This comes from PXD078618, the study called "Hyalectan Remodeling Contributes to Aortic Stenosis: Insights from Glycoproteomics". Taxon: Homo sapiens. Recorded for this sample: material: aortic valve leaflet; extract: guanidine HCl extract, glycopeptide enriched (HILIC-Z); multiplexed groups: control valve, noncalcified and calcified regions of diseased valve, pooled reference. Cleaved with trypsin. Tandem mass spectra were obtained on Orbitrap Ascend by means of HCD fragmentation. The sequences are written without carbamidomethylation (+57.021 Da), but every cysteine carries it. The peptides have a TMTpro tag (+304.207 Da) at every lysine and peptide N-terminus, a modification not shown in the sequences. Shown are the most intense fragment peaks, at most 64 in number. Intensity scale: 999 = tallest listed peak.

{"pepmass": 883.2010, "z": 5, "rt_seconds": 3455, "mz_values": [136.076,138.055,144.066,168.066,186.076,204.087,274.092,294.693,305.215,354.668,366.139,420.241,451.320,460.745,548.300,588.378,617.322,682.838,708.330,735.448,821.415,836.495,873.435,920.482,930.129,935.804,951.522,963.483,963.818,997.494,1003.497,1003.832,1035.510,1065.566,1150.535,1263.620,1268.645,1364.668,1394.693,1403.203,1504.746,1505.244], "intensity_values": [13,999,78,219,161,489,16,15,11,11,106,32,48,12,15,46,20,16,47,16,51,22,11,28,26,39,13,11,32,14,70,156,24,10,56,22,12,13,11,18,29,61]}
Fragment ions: 136.076 (Y immonium), 138.055 (oxonium HexNAc fragment), 144.066 (oxonium HexNAc fragment), 168.066 (oxonium HexNAc-2H2O), 186.076 (oxonium HexNAc-H2O), 204.087 (oxonium HexNAc), 294.693 (y2++), 305.215 (intact tag), 366.139 (oxonium HexHexNAc), 420.241 (b1), 451.320 (y1), 548.300 (b2), 588.378 (y2), 708.330 (b3), 735.448 (y3), 821.415 (b4), 836.495 (y4), 920.482 (b5), 935.804 (Y0+++), 951.522 (y5), 1003.497 (Y1+++), 1003.832 (Y1+++ isotope), 1035.510 (b6), 1065.566 (y6), 1150.535 (b7), 1263.620 (b8), 1364.668 (b9), 1403.203 (Y0++), 1504.746 (Y1++), 1505.244 (Y1++ isotope)
Possible peptides:
1. DQCIVDDITYNVNDTFHK carrying about 1607 Da of N-glycan of unsettled composition	very likely